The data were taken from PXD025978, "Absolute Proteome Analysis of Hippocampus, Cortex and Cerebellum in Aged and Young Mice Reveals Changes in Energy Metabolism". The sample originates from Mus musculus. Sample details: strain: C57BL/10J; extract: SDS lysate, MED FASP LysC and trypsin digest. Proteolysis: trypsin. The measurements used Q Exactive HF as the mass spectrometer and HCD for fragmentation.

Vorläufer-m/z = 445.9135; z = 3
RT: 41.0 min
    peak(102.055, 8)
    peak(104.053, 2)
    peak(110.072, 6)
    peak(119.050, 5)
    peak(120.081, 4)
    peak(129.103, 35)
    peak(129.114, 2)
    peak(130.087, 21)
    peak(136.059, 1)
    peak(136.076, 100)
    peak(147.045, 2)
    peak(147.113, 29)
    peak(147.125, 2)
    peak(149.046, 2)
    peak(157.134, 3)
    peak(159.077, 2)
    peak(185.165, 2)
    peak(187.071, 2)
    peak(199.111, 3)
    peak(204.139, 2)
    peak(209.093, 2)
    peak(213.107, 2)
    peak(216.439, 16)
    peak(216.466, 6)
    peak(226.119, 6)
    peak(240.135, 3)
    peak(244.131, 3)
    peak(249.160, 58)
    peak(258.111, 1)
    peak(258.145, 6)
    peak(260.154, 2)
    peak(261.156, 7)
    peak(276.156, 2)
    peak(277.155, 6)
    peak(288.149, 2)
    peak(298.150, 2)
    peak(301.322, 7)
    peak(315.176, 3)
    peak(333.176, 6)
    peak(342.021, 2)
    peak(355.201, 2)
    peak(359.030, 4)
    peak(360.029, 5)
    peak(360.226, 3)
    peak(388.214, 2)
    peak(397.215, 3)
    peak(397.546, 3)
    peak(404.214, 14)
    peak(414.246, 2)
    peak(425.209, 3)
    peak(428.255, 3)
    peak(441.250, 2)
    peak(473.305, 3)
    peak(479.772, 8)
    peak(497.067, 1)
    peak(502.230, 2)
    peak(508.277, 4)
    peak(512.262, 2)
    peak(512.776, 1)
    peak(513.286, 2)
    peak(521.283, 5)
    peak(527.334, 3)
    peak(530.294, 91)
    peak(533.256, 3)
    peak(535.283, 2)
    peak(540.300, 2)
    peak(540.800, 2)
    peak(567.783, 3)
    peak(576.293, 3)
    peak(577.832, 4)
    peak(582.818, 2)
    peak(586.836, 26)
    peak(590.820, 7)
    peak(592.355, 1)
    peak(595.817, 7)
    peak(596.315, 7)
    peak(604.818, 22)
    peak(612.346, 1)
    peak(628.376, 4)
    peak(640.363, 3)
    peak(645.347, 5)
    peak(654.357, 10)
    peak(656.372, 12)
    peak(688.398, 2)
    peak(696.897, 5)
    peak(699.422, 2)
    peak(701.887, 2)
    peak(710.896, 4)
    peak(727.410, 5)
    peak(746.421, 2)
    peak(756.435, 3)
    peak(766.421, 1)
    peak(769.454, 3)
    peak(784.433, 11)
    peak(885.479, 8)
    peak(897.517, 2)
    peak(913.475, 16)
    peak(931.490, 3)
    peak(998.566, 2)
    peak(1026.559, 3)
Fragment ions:
* 147.113 = y(1) +K
* 276.156 = y(2) +E
* 333.176 = y(3) +G
* 404.214 = y(4) +A
* 533.256 = y(5) +E
* 479.772 = y(9)^2
* 530.294 = y(10)^2 +T
* 586.836 = y(11)^2 +I
* 277.155 = b(2) +YI
* 129.103 = y(1)-H2O
* 130.087 = y(1)-NH3
* 258.145 = y(2)-H2O
* 521.283 = y(10)-H2O^2
* 577.832 = y(11)-H2O^2
* 249.160 = a(2)
* 159.077 = TG internal
* 187.071 = GE internal
* 315.176 = TGR internal
* 414.246 = TGRV internal
* 102.055 = imm. E
* 129.114 = imm. R
* 136.076 = imm. Y
Assignment: YITGRVLEAGEK (very strong, 99%)
PTMs: none
Formula: C59H98N16O19
Theoretical neutral mass: 1334.7194 Da
Mass error: -0.6 ppm
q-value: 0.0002
Source protein: Actin-binding LIM protein 2 (Ablim2, Q8BL65)
Position in protein: 218-229
Organism: Mus musculus